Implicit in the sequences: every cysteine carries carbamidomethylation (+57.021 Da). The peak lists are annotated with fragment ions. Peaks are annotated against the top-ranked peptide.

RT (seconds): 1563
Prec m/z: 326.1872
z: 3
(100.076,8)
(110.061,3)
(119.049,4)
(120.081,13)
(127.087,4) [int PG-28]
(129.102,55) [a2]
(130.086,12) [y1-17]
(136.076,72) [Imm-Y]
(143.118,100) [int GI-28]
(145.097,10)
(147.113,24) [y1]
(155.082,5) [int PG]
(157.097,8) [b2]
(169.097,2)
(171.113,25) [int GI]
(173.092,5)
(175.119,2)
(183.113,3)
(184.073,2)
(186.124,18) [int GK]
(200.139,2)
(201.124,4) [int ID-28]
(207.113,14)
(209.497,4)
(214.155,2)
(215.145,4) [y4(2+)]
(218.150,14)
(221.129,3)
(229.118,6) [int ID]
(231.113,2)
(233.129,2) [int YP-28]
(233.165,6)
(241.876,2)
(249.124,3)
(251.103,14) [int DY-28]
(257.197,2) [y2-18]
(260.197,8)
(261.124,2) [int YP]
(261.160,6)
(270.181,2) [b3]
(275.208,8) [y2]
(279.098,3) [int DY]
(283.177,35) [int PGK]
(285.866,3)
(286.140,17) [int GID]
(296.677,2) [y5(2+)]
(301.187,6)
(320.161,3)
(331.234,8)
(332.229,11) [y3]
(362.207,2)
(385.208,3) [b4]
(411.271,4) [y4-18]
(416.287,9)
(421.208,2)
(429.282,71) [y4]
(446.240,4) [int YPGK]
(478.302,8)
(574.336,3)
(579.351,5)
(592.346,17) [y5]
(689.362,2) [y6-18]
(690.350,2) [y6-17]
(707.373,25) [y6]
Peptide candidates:
1) VGIDYPGKK 50%
2) VGLDYPGKK 50%

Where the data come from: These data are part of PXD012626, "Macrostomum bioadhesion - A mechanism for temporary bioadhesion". The sample was prepared from Macrostomum lignano. The sample: strain: DV1. The enzyme used for digestion was trypsin. Fragmentation: HCD; instrument: Q Exactive.